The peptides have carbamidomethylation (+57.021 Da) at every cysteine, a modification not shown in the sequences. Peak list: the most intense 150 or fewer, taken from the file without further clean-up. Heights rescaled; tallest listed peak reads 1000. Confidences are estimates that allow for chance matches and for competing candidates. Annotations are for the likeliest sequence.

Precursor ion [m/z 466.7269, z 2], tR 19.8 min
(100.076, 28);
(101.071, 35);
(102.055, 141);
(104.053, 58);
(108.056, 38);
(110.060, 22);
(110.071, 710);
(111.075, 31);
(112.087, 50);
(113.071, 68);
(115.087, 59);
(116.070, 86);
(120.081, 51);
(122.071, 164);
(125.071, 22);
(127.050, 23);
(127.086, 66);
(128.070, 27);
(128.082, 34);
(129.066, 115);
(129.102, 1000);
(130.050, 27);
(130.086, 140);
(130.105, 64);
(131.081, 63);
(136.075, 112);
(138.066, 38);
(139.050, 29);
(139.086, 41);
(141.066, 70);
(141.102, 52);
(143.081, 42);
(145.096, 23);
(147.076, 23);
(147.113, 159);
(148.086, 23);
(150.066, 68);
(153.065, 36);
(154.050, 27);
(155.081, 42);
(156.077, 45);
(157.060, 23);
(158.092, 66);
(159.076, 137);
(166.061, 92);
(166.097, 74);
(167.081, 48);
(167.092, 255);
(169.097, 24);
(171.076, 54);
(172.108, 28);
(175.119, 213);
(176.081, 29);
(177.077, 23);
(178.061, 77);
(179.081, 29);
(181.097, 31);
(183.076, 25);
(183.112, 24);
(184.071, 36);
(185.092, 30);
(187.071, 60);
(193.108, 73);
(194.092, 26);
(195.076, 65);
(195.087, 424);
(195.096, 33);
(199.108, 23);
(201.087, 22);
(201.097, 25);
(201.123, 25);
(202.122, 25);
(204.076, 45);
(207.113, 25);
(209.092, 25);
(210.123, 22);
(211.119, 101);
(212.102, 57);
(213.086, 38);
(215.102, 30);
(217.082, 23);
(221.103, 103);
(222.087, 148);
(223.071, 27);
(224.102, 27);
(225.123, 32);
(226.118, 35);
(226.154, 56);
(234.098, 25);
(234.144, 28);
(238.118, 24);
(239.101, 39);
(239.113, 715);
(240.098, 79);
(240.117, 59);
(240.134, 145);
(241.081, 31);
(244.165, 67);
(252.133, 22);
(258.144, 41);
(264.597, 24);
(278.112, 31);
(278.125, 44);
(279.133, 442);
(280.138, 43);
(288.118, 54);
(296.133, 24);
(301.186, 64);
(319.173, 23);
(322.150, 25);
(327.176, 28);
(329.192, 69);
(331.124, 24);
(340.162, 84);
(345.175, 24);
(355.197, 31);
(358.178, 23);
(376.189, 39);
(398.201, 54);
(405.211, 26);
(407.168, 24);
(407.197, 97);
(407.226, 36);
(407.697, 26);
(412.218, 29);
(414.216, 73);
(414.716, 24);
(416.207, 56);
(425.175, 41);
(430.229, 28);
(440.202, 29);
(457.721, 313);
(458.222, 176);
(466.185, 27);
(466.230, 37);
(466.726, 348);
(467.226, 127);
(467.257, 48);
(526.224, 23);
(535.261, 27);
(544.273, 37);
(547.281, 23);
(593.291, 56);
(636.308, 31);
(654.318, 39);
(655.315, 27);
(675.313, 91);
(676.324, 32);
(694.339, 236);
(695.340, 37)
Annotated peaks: 102.055 (immonium E) | 110.071 (immonium H) | 111.075 (immonium H isotope) | 136.075 (immonium Y) | 211.119 (a2) | 221.103 (b2-H2O) | 239.113 (b2) | 240.117 (b2 isotope) | 278.125 (int. HTG-H2O) | 279.133 (y2) | 280.138 (y2 isotope) | 288.118 (int. TGE) | 296.133 (int. HTG) | 322.150 (b3-H2O) | 340.162 (b3) | 355.197 (int. EKP) | 376.189 (b7++) | 407.197 (y7-H2O++) | 407.226 (y3) | 407.697 (y7-H2O++ isotope) | 412.218 (int. GEKP) | 425.175 (int. HTGE) | 457.721 (precursor-H2O++) | 458.222 (precursor-H2O++ isotope) | 466.726 (precursor++) | 467.226 (precursor++ isotope) | 526.224 (b5) | 593.291 (y5) | 636.308 (b6-H2O) | 654.318 (b6) | 694.339 (y6) | 695.340 (y6 isotope)
Candidate sequences:
* THTGEKPY | confident
Mods: none
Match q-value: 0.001
Observed mass: 931.439 Da

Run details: The proteins were cleaved with trypsin. Fragmentation by HCD; spectra measured on Q Exactive.